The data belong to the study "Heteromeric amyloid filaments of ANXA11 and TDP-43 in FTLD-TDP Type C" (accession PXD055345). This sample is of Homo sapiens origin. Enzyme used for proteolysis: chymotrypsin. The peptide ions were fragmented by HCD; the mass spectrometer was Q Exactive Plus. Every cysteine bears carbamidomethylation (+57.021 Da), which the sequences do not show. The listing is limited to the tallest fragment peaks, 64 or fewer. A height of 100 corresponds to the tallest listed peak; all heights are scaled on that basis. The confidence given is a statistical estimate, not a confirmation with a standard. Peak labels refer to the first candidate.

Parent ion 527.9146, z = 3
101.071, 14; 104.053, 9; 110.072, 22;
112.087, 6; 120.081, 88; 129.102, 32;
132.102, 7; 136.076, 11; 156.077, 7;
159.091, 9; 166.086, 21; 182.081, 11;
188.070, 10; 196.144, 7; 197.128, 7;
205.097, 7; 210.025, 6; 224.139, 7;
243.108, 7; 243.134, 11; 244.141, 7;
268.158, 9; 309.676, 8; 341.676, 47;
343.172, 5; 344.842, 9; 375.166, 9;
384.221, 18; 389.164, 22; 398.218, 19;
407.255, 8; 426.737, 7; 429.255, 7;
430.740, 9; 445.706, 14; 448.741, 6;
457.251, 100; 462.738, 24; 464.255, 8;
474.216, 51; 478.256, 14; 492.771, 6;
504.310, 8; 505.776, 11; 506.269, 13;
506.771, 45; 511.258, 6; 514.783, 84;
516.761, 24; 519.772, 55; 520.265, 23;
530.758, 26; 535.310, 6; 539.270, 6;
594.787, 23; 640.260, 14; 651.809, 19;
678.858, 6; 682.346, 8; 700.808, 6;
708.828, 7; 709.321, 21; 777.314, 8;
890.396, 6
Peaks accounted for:
m/z 166.086: y1 +F
m/z 343.172: b3 +ARD
m/z 640.260: b5 +CH
m/z 777.314: b6 +H
m/z 389.164: b6^2+
m/z 890.396: b7 +L
m/z 445.706: b7^2+
m/z 474.216: b8^2+ +G
m/z 530.758: b9^2+ +I
m/z 594.787: b10^2+ +Q
m/z 651.809: b11^2+ +N
m/z 708.828: b12^2+ +N
m/z 101.071: imm. Q
m/z 110.072: imm. H
m/z 112.087: imm. R-NH3
m/z 120.081: imm. F
Possible peptides:
#1 ARDCHHLGIQNNF - 99%
Theoretical neutral mass: 1580.7266 Da
Intensity explained: 31%
Bond coverage: 9 of 12
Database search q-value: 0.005
From protein: Deoxynucleoside triphosphate triphosphohydrolase SAMHD1 (SAMHD1, Q9Y3Z3)
Taxon: Homo sapiens
Neutral mass: 1580.722 Da
Order taken from the database: A1-D3, C4-H5